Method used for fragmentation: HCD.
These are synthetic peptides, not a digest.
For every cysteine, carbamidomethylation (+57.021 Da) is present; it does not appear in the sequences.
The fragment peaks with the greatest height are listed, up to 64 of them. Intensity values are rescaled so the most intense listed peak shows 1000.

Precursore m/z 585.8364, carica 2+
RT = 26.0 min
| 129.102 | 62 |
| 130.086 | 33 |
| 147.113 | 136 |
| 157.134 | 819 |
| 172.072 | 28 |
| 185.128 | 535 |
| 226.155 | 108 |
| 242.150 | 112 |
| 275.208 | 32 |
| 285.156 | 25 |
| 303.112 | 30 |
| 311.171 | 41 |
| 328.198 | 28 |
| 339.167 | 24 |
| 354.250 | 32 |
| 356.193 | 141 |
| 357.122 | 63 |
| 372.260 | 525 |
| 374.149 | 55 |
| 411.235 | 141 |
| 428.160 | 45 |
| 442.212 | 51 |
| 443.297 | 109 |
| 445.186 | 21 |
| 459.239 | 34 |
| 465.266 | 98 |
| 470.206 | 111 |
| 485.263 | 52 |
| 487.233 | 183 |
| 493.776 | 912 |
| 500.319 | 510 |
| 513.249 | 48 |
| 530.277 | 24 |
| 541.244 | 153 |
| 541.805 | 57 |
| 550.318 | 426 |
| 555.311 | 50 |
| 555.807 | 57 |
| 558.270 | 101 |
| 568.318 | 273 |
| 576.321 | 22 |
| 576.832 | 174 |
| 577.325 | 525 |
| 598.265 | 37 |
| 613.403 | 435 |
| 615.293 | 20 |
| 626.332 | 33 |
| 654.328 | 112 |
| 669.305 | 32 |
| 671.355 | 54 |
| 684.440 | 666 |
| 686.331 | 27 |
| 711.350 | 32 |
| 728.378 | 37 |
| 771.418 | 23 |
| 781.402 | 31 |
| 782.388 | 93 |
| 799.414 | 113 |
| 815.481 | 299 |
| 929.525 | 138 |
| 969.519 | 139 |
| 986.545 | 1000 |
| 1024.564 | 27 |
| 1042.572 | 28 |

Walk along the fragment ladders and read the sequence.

In neutral form, the 2+ precursor at m/z 585.8364 has a mass of 1169.658 Da.

y ions: C-terminus first, starting mass water plus a proton (19.018):
y1 147.113: +128.095 = K
y2 275.208: +128.095 = K
y3 372.260: +97.052 = P
y4 443.297: +71.037 = A
y5 500.319: +57.022 = G
y6 613.403: +113.084 = L/I
y7 684.440: +71.037 = A
y8 815.481: +131.041 = M
y9 929.525: +114.044 = N
y10 986.545: +57.020 = G
From the end of the y ladder to the whole peptide (MH+): 184.12 = a gap that fits A + L/I (order open)

Start at 1.007 (a proton) and follow the b series from the N-terminus:
b2 185.128: +184.121 = a gap that fits A + L/I (order open)
b3 242.150: +57.022 = G
b4 356.193: +114.043 = N
b5 487.233: +131.040 = M
b6 558.270: +71.037 = A
b7 671.355: +113.085 = L/I
b8 728.378: +57.023 = G
b9 799.414: +71.036 = A
b11 1024.564: +225.150 = a gap that fits K + P (order open)
Delta mass, final b ion to full peptide (MH+ minus water): 128.09 = K

From these steps alone: [184.121]GNMALGAPKK. Any L could be I.

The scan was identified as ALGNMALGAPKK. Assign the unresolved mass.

AL accounts for the 184.121 gap (calc. 184.121).
The peptide's calculated mass is 1169.659 Da.

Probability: 99%
Peaks accounted for: 147.11: y1+; 275.21: y2+; 372.26: y3+; 443.30: y4+; 500.32: y5+; 613.40: y6+; 684.44: y7+; 815.48: y8+; 929.53: y9+; 465.27: y9++; 986.55: y10+; 493.78: y10++; 550.32: y11++; 185.13: b2+; 242.15: b3+; 356.19: b4+; 487.23: b5+; 558.27: b6+; 671.36: b7+; 728.38: b8+; 799.41: b9+; 1024.56: b11+; 129.10: y1-H2O+; 130.09: y1-NH3+; 354.25: y3-H2O+; 969.52: y10-NH3+; 485.26: y10-NH3++; 541.81: y11-NH3++; 339.17: b4-NH3+; 470.21: b5-NH3+; 541.24: b6-NH3+; 654.33: b7-NH3+; 711.35: b8-NH3+; 781.40: b9-H2O+; 782.39: b9-NH3+; 157.13: a2+; 328.20: a4+; 459.24: a5+; 530.28: a6+; 771.42: a9+; 576.83: parent-H2O++; 577.33: parent-NH3++; 172.07: GN internal; 226.16: PK internal; 285.16: LGN internal; 303.11: GNM internal; 374.15: GNMA internal